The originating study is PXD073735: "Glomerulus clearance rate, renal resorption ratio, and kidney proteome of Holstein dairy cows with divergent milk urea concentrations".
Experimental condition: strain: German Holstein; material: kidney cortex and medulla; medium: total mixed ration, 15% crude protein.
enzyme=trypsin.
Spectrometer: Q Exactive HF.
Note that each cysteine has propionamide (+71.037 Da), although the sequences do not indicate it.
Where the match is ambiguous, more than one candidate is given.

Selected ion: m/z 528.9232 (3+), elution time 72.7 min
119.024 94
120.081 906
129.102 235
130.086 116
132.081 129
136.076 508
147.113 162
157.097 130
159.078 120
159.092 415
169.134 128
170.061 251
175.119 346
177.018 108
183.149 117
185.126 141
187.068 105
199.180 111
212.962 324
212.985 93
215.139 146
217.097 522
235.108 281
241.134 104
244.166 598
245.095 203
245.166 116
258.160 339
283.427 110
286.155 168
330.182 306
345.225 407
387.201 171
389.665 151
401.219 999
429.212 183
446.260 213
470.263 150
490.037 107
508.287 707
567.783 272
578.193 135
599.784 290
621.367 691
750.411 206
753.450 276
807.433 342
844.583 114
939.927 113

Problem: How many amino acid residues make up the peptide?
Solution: Residues: 13.

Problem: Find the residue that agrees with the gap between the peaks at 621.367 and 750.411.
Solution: Here the gap is 129.044, a match for glutamate (E) with its residue mass of 129.043.

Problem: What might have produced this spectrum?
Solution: WVTPM[+15.9949]M[+15.9949]GELYGLR
Confidence: 0.99

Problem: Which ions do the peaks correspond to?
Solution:
- y1, 175.119
- y3, 345.225
- y4, 508.287
- y5, 621.367
- y6, 750.411
- y7, 807.433
- y10++, 599.784
- b2, 286.155
- b3, 387.201
- y10-CH4SO++, 567.783
- a2, 258.160
- internal PM[+15.9949]M[+15.9949]GE, 578.193
- immonium Y, 136.076
- immonium W, 159.092

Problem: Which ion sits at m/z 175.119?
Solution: m/z 175.119 is identified as y1, representing the last residue (R), charge 1+.

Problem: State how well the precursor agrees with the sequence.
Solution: Expected m/z 528.9232; deviation +0.1 ppm.

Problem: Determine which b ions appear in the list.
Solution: b2 and b3.